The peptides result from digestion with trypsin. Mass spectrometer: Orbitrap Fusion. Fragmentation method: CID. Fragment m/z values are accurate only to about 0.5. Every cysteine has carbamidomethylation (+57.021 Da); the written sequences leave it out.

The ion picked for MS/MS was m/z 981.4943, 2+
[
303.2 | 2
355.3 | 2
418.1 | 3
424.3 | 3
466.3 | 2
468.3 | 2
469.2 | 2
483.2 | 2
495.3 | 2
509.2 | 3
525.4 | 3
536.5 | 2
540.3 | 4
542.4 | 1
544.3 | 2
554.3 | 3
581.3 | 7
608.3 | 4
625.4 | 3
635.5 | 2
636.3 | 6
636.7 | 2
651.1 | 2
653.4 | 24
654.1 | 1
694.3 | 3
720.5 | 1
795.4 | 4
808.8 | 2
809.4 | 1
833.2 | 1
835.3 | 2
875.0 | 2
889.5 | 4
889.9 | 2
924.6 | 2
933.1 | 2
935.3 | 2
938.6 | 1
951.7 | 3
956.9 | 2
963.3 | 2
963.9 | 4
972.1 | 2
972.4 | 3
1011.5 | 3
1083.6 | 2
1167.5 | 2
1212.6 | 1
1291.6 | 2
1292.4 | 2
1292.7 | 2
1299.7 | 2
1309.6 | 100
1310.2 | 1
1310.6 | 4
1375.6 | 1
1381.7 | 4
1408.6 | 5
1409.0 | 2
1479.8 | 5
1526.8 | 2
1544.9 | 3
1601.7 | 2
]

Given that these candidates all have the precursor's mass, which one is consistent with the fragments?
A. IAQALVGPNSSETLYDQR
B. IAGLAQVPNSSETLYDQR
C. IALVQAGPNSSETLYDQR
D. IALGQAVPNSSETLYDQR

Answer: D

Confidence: 99%
Identified fragments: y2 303.2, y3 418.1, b6 554.3, y4 581.3, a7 625.4, b7-17 636.3, b7 653.4, y5 694.3, y6 795.4, y16^2 889.5, b10 951.7, prec-18^2 972.4, y8 1011.5, y11-17 1292.7, y11 1309.6, b14 1381.7, y12 1408.6, y13 1479.8, b15 1544.9